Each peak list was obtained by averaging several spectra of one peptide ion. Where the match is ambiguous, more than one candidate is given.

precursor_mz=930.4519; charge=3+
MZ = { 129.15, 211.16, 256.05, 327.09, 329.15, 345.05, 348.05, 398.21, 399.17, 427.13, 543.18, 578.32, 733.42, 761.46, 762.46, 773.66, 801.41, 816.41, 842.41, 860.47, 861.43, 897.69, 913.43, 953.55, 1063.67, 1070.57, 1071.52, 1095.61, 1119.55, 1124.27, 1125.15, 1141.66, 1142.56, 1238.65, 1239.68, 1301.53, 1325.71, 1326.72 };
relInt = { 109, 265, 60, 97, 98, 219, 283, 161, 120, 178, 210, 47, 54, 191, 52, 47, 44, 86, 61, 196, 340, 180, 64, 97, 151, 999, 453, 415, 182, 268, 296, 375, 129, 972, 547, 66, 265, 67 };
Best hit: VGDGDVGPNTGGM[Oxidation]GAYSPAPIVTDELKR (90%)
Modifications: oxidation on M13 | Theoretical neutral mass: 2788.3338 Da | Intensity explained: 71% | Cleavages seen: 11 of 27 | Order taken from the database: G2-G4, D5-V6, P8-A15, P20-I21, T23-R28
Fragment ions: 129.15 a2; 329.15 b4; 398.21 y3-H2O; 427.13 b5-NH3; 543.18 b6; 761.46 y6; 762.46 y6 isotope; 842.41 y7-H2O; 860.47 y7; 897.69 y27^3; 1070.57 y9; 1071.52 y9 isotope; 1095.61 y21^2; 1124.27 y22^2; 1141.66 y10; 1142.56 y10 isotope; 1238.65 y11; 1239.68 y11 isotope; 1301.53 b15; 1325.71 y12; 1326.72 y12 isotope

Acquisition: Material from Zea mays was analysed. Ions fragmented via HCD. Fragment masses are of low resolution, good to about 0.5 m/z.